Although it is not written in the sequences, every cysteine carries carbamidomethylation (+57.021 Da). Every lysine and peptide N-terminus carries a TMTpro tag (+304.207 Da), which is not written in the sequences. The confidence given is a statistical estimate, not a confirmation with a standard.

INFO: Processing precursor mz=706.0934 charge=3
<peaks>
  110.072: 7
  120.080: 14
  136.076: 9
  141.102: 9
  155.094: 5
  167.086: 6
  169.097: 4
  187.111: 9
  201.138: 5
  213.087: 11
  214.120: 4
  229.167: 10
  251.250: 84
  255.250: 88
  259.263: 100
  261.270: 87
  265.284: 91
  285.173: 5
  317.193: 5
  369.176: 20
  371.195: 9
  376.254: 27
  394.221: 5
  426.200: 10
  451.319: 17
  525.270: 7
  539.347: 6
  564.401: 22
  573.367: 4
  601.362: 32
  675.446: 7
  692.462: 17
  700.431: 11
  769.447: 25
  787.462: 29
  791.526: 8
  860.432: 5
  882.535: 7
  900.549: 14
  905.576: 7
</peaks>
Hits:
* APQVSIPDVNVQLK [0.99]
PTMs: only the fixed ones
Elemental formula: C83[13C]14H164N20[15N]4O27
Calculated mass: 2115.2549 Da
Mass error: +1.6 ppm
Matched intensity: 28%
Bonds covered: 10 of 13
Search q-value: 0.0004
Observed mass: 2115.258 Da
Specificity: one end was not made by the enzyme
Residues whose order the peaks leave open: P2-Q3, P7-V9
Fragment annotation: 601.362 b3 | 787.462 b5 | 376.254 b1 | 769.447 b5-H2O | 564.401 y2 | 692.462 y3 | 451.319 y1 | 900.549 b6 | 700.431 b4 | 426.200 PDVN internal | 791.526 y4 | 905.576 y5 | 525.270 PDVNV internal | 882.535 b6-H2O | 573.367 a3

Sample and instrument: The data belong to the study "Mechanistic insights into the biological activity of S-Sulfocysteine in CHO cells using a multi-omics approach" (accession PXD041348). The sample originates from Cricetulus griseus. The sample: run type: fraction series; strain: CHO-K1 GS; material: cells; extract: tryptic peptides, high pH reversed-phase fraction; fraction: fraction 3. Proteolysis: trypsin. Data were collected on timsTOF Pro.